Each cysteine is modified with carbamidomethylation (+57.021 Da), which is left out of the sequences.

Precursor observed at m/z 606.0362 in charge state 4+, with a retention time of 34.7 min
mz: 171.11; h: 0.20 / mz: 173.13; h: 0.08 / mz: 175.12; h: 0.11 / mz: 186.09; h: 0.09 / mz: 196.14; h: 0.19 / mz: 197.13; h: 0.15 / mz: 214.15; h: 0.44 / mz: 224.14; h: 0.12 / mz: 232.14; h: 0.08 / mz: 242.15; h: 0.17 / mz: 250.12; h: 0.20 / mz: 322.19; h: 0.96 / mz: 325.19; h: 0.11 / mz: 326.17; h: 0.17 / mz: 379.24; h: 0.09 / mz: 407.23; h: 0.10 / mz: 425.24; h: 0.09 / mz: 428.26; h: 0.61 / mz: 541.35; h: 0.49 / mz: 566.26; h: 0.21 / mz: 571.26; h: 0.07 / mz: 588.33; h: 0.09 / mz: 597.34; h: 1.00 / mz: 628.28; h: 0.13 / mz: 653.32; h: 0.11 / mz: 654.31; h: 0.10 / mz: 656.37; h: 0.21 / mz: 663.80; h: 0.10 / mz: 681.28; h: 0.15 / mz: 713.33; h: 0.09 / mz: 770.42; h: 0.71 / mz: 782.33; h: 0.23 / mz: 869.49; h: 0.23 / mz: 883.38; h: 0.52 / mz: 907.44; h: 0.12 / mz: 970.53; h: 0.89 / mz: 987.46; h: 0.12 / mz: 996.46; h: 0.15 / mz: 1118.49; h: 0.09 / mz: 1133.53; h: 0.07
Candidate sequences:
* VANYCSTHLLEHITTN(deam)EDFR, firm, 99%
Mods: deamidation on N16; Chemical formula: C104H157N29O36S; Monoisotopic mass: 2420.1067 Da; Precursor error: +3.7 ppm; Cleavages seen: 11 of 19; Source protein: Protein phosphatase 1B (PPM1B, O75688); Protein positions: 67-86; Order not shown by the fragments: V1-A2, N3-Y4, S6-E11, E17-D18
Fragment annotation: 171.11 = b2 | 175.12 = y1 | 322.19 = y2 | 566.26 = y4 | 681.28 = y5 | 713.33 = b12++ | 782.33 = y6 | 883.38 = y7 | 907.44 = y15++ | 987.46 = y16++ | 996.46 = y8 | 1133.53 = y9

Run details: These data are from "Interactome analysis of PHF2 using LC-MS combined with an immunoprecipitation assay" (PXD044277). Species sampled: Homo sapiens. The sample: strain: HepG2; material: cells; genotype: overexpression of Flag/SBP-tagged PHF2; extract: anti-Flag affinity pull-down; treatment: bait: Flag/SBP-PHF2. Peptides were generated by digestion with trypsin. Instrument used: Q Exactive. Fragmentation used: HCD.